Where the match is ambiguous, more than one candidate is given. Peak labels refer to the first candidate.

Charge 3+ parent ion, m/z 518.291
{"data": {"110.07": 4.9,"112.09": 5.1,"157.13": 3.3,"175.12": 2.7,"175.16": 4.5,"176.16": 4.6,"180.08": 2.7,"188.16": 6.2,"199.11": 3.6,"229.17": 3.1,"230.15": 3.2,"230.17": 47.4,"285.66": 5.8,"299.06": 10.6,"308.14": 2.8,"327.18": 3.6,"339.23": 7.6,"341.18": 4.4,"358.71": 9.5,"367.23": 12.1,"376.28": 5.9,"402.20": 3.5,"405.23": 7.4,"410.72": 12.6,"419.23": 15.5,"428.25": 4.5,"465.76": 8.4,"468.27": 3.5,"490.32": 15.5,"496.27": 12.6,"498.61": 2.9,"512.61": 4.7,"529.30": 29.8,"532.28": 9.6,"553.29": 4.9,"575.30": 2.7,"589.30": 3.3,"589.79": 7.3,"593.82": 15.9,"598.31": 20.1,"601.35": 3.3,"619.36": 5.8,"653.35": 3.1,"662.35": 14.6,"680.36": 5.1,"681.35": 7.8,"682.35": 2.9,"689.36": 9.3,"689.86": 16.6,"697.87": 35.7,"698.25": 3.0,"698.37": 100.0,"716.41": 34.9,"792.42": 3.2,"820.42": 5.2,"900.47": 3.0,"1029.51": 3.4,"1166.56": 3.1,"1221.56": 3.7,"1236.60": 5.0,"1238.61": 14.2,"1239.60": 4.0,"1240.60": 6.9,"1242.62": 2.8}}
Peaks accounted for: 376.28 = y1 | 490.32 = y2 | 619.36 = y3 | 716.41 = y4 | 358.71 = y4 2+ | 529.30 = y7 2+ | 593.82 = y8 2+ | 367.23 = b1 | 496.27 = b2 | 553.29 = b3 | 681.35 = b4 | 341.18 = b4 2+ | 419.23 = b5 2+ | 532.28 = b7 2+ | 589.30 = b8 2+ | 601.35 = y3-H2O | 428.25 = y5-NH3 2+ | 820.42 = b5-NH3 | 410.72 = b5-NH3 2+ | 339.23 = a1 | 468.27 = a2 | 512.61 = parent-NH3 3+ | 110.07 = imm. H | 112.09 = imm. R-NH3 | 230.17 = tag ion
Candidates: {"[+229.1629]-HEGQRPENK[+229.1629]": "99%"}
Modified residues: a TMT 6/10/11-plex tag on the N-terminus and a TMT 6/10/11-plex tag on K9
Chemical formula: C60[13C]8H111N19[15N]2O20
Intensity explained: 45%
Backbone bonds with an ion: 8 of 8
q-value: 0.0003
Order not shown by the fragments: none

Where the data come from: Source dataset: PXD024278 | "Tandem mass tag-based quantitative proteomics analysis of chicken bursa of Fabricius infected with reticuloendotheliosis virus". Taxon: Gallus gallus. Sample conditions: strain: specific-pathogen-free chicken; material: bursa of Fabricius; fraction: 5. Proteins were subjected to digestion with trypsin. Recorded with HCD fragmentation (instrument: Q Exactive Plus).